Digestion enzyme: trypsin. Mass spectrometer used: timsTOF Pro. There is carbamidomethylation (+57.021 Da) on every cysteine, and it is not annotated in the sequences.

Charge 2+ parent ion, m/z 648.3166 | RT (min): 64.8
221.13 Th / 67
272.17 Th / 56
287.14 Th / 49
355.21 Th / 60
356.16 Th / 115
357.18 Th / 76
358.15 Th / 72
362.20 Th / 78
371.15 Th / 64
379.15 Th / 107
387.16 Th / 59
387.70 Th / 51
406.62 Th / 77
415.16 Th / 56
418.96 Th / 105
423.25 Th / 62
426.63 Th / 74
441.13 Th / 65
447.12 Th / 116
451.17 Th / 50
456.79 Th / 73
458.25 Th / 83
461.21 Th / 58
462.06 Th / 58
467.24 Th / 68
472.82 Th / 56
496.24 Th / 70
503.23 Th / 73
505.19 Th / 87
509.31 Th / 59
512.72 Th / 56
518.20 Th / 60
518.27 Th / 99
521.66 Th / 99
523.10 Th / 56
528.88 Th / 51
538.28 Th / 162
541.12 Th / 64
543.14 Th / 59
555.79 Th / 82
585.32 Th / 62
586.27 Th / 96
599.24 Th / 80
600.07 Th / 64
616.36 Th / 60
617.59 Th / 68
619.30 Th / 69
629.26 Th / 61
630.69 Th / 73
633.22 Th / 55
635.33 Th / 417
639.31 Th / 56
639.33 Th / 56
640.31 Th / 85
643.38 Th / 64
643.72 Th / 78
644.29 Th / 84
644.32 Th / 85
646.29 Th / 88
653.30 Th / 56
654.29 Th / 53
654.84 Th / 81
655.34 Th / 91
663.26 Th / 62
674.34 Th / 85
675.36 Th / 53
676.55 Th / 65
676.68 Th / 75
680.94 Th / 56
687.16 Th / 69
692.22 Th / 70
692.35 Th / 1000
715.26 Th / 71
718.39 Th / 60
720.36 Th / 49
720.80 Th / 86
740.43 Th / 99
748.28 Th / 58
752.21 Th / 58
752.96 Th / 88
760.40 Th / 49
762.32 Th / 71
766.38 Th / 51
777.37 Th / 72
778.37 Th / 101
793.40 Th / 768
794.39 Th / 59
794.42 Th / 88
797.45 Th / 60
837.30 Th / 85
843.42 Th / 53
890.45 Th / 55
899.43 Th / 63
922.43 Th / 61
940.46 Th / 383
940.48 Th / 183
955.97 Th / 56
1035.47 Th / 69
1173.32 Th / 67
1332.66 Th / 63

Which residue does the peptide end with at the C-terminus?
Lysine [K].

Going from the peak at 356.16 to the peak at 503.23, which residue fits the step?
A difference of 147.07 is observed; it matches phenylalanine (F), residue mass 147.07.

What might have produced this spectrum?
(-17.03)-QMIFTGPDYIK (confident)

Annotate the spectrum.
b3: 356.16
IFT internal: 362.20
y3: 423.25
b4: 503.23
y9-H2O²⁺: 518.27
y4: 538.28
b5-H2O: 586.27
y5: 635.33
prec-H2O²⁺: 639.31
y6-H2O: 674.34
y6: 692.35
y7: 793.40
y8: 940.46